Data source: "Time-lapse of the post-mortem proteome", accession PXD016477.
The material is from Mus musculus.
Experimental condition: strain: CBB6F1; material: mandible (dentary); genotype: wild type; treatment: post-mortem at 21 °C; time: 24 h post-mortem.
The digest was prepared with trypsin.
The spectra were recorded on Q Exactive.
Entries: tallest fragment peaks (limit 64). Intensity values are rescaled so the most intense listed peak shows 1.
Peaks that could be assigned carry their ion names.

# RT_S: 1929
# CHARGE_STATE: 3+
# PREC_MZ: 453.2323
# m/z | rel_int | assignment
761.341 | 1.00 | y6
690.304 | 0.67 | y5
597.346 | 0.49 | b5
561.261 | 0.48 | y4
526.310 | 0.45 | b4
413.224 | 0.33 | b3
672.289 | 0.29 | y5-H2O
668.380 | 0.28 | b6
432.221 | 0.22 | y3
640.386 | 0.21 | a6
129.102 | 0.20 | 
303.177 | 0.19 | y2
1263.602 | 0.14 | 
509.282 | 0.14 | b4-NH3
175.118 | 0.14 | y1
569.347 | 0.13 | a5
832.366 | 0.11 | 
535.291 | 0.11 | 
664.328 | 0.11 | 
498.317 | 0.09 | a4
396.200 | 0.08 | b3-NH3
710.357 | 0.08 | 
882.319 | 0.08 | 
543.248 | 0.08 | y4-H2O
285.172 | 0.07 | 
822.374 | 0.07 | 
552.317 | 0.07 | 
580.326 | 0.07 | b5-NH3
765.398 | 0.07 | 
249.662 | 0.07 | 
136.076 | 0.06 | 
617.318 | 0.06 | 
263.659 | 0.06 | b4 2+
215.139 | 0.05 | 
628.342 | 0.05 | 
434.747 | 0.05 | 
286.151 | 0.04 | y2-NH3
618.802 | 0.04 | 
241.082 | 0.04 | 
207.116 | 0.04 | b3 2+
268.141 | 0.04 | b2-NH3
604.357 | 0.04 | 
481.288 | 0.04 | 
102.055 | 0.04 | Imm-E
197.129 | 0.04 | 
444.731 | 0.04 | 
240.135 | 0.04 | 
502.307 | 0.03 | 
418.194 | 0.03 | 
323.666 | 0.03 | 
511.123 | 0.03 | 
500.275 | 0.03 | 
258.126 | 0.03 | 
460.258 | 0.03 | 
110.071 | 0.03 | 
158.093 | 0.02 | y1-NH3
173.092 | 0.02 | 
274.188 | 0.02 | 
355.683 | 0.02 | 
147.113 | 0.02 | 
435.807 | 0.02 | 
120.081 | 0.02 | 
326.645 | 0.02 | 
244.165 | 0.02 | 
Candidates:
- QRQLAAEEEQR | 0.99
Mods: none; Formula: C54H92N20O21; Monoisotopic mass: 1356.6746 Da; Source protein: Plectin (Plec, Q9QXS1); Species: Mus musculus; Stretches of unproven order: Q1-Q3